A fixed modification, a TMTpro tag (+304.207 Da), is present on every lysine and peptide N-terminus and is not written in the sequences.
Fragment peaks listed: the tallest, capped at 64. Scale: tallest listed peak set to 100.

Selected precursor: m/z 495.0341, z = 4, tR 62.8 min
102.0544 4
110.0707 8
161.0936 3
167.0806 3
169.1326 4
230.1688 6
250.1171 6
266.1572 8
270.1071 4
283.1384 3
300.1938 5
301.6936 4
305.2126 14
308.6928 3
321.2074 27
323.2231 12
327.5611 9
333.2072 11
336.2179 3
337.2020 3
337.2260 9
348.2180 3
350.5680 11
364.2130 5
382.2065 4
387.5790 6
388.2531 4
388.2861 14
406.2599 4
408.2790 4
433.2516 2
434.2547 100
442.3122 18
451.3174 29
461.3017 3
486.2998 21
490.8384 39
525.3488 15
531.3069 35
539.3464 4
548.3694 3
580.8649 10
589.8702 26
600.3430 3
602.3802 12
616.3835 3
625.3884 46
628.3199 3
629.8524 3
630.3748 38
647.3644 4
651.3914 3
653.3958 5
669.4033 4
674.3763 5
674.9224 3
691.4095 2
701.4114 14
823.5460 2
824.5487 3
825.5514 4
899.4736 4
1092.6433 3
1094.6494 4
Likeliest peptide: EPVAES(+79.97)PKK - near certain, 99%
Mods: phosphorylation on S6 | Precursor error: -4.7 ppm | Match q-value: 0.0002 | Residues whose order the peaks leave open: E5-S6
Labelled peaks: 434.2547: b1 | 625.3884: y6-H3PO4++ | 490.8384: y3++ | 630.3748: b3 | 531.3069: b2 | 451.3174: y1 | 589.8702: y5-H3PO4++ | 442.3122: y2++ | 525.3488: y4-H3PO4++ | 305.2126: cleaved tag | 701.4114: b4 | 602.3802: a3 | 327.5611: y3+++ | 674.3763: y6++ | 406.2599: a1 | 102.0544: E immonium | 899.4736: b6-H3PO4 | 674.9224: y7-H3PO4++ | 629.8524: y5-H2O++

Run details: Recorded for this sample: fraction: 5. Enzyme: trypsin. Fragmentation mode: HCD.